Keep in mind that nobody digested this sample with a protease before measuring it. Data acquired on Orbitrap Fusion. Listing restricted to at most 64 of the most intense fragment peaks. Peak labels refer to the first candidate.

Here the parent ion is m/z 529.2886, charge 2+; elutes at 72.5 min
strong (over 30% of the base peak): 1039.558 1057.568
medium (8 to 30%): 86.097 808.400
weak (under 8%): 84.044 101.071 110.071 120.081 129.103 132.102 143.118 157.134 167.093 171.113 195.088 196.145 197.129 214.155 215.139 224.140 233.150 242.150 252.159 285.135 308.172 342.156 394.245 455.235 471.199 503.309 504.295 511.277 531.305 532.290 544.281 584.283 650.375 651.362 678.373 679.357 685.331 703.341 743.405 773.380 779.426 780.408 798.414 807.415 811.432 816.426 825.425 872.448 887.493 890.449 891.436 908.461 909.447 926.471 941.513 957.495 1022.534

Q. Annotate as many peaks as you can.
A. 84.044 imm E-H2O | 86.097 imm L/I | 101.071 a1 | 110.071 imm H | 120.081 imm F | 132.102 y1 | 214.155 a2 | 215.139 y2-H2O | 224.140 b2-H2O | 233.150 y2 | 242.150 b2 | 308.172 int(LGH) | 342.156 int(GHF) | 394.245 b4-H2O | 471.199 int(GHFE) | 531.305 b5-H2O | 532.290 b5-NH3 | 678.373 b6-H2O | 679.357 b6-NH3 | 685.331 y6-H2O | 703.341 y6 | 798.414 y7-H2O | 807.415 b7-H2O | 808.400 b7-NH3 | 816.426 y7 | 825.425 b7 | 908.461 b8-H2O | 909.447 b8-NH3 | 926.471 b8 | 1057.568 p

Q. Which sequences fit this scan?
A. QLLGHFETL
Est. probability: 99%
Lower-ranked matches: none

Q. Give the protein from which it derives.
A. Krueppel-like factor 11 (KLF11, O14901), residues 206 to 214.

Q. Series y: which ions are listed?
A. y1, y2, y6 and y7.

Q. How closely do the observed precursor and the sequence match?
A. The theoretical m/z is 529.2875, which gives an error of +2.1 ppm.